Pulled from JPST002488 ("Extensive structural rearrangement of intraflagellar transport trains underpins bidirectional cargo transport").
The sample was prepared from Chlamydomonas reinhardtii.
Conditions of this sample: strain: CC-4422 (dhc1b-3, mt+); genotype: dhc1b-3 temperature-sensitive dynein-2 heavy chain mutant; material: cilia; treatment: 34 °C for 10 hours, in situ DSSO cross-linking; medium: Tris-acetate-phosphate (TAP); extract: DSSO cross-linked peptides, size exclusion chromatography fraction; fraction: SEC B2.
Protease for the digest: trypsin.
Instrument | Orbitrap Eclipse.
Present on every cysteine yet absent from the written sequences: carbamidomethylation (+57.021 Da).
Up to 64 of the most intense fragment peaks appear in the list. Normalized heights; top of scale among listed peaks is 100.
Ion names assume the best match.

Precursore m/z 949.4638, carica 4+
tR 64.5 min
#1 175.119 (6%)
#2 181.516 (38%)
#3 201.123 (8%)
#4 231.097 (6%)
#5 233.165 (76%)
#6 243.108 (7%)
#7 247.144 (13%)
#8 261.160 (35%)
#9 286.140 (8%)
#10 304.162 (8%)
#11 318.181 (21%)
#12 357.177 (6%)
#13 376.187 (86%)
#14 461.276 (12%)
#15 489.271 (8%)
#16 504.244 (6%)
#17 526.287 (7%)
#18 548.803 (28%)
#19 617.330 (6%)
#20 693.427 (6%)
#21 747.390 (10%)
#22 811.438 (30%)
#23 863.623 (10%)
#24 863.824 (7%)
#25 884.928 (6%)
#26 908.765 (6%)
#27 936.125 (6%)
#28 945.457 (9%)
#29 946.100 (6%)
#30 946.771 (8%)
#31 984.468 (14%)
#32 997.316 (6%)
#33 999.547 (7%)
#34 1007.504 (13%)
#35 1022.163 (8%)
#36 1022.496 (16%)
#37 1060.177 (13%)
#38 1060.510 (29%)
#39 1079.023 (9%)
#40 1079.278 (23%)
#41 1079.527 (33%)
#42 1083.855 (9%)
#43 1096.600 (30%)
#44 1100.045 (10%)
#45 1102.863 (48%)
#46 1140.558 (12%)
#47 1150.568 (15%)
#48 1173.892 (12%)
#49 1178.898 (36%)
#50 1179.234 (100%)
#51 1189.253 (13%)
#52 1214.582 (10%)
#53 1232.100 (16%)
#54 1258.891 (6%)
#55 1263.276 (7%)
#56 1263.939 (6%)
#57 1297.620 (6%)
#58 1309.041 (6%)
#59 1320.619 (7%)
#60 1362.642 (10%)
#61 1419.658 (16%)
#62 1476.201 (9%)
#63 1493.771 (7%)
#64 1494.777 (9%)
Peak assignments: 175.12 -> y1, 201.12 -> int LS, 233.17 -> a2, 243.11 -> int GAN, 261.16 -> b2, 286.14 -> int DIG, 304.16 -> y2, 357.18 -> int DIGA, 376.19 -> b3, 461.28 -> a4, 489.27 -> b4, 504.24 -> int DKPY, 548.80 -> y10^2, 617.33 -> b6, 747.39 -> y13^2, 811.44 -> y14^2, 946.77 -> y24^3, 984.47 -> y25^3, 999.55 -> y9, 1007.50 -> y17^2, 1022.16 -> y26^3, 1022.50 -> y26^3 13C, 1060.18 -> y27^3, 1060.51 -> y27^3 13C, 1083.86 -> y28^3, 1096.60 -> y10, 1100.05 -> y19^2, 1102.86 -> y29^3, 1140.56 -> y30^3, 1150.57 -> y20^2, 1178.90 -> y31^3, 1179.23 -> y31^3 13C, 1232.10 -> y21^2, 1297.62 -> y22^2, 1419.66 -> y24^2, 1476.20 -> y25^2, 1493.77 -> y13, 1494.78 -> y13 13C
Proposed peptide: FIDIGANLLDEMYTGQYNDKPYHPPDLSAVLER
Confidence: very strong, 99%
Modified residues: none | Molecular formula: C171H256N42O54S | Mass error: -1.0 ppm | Explained intensity: 73% | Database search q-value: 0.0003 | Protein: TatD related DNase (CHLRE_02g085650v5, A0A2K3E0U9) | Protein positions: 3-35 | Neutral mass: 3793.826 Da | Stretches of unproven order: F1-I2, D10-E11, G15-Q16, Y17-D19, P21-H23, P25-L31